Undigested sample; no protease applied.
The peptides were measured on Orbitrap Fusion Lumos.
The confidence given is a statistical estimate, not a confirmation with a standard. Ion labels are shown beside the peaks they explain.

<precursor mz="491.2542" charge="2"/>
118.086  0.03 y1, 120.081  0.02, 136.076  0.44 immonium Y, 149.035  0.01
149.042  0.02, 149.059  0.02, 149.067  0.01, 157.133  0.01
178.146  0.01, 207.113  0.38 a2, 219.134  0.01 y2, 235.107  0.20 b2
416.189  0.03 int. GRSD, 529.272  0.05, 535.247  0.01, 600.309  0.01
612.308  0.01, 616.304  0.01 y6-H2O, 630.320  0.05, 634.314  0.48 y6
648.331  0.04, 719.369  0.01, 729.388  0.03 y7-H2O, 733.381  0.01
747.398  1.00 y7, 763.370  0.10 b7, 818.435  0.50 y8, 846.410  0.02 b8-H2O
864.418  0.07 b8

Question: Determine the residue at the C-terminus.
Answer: It is valine (V).

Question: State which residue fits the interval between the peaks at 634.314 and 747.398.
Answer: The separation is 113.084, consistent with leucine or isoleucine (L/I) at residue mass 113.084.

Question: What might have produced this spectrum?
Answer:
#1 YAIGRSDTV (prob. 0.99)

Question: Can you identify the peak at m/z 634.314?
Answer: m/z 634.314 is labelled y6, which refers to the last 6 residues (GRSDTV), charge 1+.

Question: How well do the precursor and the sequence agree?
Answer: The calculated m/z is 491.2536, so the error is +1.2 ppm.